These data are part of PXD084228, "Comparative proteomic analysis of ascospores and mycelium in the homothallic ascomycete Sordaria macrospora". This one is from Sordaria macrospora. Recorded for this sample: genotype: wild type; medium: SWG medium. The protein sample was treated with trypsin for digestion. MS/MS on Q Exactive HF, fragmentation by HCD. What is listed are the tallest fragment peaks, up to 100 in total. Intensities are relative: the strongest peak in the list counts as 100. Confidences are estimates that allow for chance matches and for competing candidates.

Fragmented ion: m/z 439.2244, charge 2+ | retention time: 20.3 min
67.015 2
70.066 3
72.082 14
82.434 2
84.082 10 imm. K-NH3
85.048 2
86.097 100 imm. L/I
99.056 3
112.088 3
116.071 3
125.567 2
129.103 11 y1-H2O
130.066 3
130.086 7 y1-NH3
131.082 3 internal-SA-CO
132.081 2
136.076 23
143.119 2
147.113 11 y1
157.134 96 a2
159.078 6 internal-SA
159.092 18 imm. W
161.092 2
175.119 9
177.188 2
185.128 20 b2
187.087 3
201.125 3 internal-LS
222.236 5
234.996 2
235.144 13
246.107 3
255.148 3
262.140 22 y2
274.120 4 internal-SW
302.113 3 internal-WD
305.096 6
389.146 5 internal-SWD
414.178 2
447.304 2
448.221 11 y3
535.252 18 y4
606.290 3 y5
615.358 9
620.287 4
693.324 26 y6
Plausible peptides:
1. ALSASWDK - 0.99
Mods: none
Formula: C39H60N10O13
Monoisotopic mass: 876.4341 Da
Mass error: +0.1 ppm
Explained intensity: 74%
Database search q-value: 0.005
Source protein: Guanine nucleotide-binding protein subunit beta-like protein (SMACR_07639, A0A8S9A073)
Residues: 78-85
Organism: Sordaria macrospora
Neutral mass: 876.434 Da